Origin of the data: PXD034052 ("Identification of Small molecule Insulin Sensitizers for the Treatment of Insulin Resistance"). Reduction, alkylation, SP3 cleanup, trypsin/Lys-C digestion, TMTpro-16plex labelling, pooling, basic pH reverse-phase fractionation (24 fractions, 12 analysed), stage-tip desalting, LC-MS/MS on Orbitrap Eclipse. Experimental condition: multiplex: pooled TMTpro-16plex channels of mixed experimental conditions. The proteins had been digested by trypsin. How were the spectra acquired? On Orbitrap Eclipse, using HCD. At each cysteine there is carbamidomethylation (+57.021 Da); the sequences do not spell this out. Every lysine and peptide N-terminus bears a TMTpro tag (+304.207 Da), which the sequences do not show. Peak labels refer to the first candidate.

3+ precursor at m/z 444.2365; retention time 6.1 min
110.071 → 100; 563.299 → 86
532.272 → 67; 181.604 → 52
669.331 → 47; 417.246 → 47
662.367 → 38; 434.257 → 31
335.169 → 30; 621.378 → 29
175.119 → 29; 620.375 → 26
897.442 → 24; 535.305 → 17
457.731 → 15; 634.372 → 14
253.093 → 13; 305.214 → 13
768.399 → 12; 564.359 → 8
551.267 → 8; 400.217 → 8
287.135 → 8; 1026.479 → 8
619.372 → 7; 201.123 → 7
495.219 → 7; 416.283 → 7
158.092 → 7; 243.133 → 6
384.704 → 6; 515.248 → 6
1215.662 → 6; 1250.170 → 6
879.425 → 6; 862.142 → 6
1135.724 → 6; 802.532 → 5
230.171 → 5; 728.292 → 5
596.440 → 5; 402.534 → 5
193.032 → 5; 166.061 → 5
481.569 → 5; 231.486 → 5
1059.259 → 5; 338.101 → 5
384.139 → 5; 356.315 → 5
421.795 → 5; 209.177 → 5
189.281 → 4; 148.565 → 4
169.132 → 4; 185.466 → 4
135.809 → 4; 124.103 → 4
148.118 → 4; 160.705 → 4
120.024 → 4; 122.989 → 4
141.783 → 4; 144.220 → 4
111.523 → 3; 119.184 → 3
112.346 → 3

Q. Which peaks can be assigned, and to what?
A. 175.119 -> y1 +R; 417.246 -> y3 +LE; 532.272 -> y4 +D; 669.331 -> y5 +H; 335.169 -> y5^2; 768.399 -> y6 +V; 384.704 -> y6^2; 897.442 -> y7 +E; 434.257 -> b1 +E; 563.299 -> b2 +E; 662.367 -> b3 +V; 400.217 -> b4^2 +H; 457.731 -> b5^2 +D; 158.092 -> y1-NH3; 287.135 -> y2-NH3; 515.248 -> y4-NH3; 879.425 -> y7-H2O; 535.305 -> a2; 634.372 -> a3; 243.133 -> int(LE); 253.093 -> int(HD); 495.219 -> int(HDLE); 110.071 -> Imm-H; 305.214 -> intact tag

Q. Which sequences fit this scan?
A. EEVHDLER, 0.99

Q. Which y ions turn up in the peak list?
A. y1, y3, y4, y5, y6 and y7.